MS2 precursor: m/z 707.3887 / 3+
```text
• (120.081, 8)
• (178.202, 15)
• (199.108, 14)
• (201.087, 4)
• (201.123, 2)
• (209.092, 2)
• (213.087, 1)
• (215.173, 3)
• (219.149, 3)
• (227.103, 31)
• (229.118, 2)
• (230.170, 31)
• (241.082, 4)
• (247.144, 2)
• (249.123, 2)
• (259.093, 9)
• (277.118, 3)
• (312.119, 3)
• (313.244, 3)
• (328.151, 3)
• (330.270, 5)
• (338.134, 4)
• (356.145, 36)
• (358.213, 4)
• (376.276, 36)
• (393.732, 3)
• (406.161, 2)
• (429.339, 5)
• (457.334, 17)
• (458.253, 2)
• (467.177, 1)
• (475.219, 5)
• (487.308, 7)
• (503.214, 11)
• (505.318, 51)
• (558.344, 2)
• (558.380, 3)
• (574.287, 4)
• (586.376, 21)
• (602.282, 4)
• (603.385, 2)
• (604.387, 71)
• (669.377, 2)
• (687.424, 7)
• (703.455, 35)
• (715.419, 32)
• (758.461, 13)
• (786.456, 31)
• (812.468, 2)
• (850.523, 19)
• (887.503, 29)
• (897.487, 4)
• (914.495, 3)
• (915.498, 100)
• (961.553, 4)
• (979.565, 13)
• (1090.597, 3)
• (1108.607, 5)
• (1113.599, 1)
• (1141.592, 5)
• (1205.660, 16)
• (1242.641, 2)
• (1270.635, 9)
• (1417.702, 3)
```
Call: K(tmt)VEEAEPEEFVVEK(tmt) (very likely, 95%); alternatively (tmt)-KVEEAEPEEFVVEK(tmt) (long shot, 5%)
Calculated mass: 2119.1454 Da
Precursor mass error: -0.6 ppm
Cleavages seen: 12 of 13
Source protein: Chromobox protein homolog 3 (Cbx3, P23198)
Residues: 21-34
Organism: Mus musculus
Precursor neutral mass: 2119.144 Da
Order not fixed by the main ion series: K1-V2
Ion assignments (best match):
- 376.276: y1
- 505.318: y2
- 604.387: y3
- 703.455: y4
- 850.523: y5
- 979.565: y6
- 1108.607: y7
- 1205.660: y8
- 457.334: b2
- 586.376: b3
- 715.419: b4
- 358.213: b4(2+)
- 786.456: b5
- 393.732: b5(2+)
- 915.498: b6
- 458.253: b6(2+)
- 1141.592: b8
- 1270.635: b9
- 1417.702: b10
- 487.308: y2-H2O
- 961.553: y6-H2O
- 1090.597: y7-H2O
- 897.487: b6-H2O
- 330.270: a1
- 429.339: a2
- 558.380: a3
- 687.424: a4
- 758.461: a5
- 887.503: a6
- 1113.599: a8
- 1242.641: a9
- 199.108: internal-EP-CO
- 201.087: internal-EA
- 201.123: internal-VE-CO
- 209.092: internal-EP-H2O
- 219.149: internal-FV-CO
- 227.103: internal-EP
- 229.118: internal-VE
- 241.082: internal-EE-H2O
- 247.144: internal-FV
- 249.123: internal-EF-CO
- 259.093: internal-EE
- 277.118: internal-EF
- 338.134: internal-EPE-H2O
- 356.145: internal-EPE
- 406.161: internal-EEF
- 503.214: internal-PEEF
- 602.282: internal-PEEFV
- 120.081: immonium F
- 230.170: cleaved tag

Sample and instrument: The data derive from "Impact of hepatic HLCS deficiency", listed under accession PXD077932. The sample was taken from Mus musculus. Recorded for this sample: run type: fraction series; material: liver; genotype: Hlcs floxed; time: 24 h fasted; tmt mix: eGFP-injected control and iCre-injected Hlcs liver knockout; fraction: 12. The protein sample was treated with trypsin for digestion. The peptide ions were fragmented by HCD; the mass spectrometer was Orbitrap Fusion Lumos.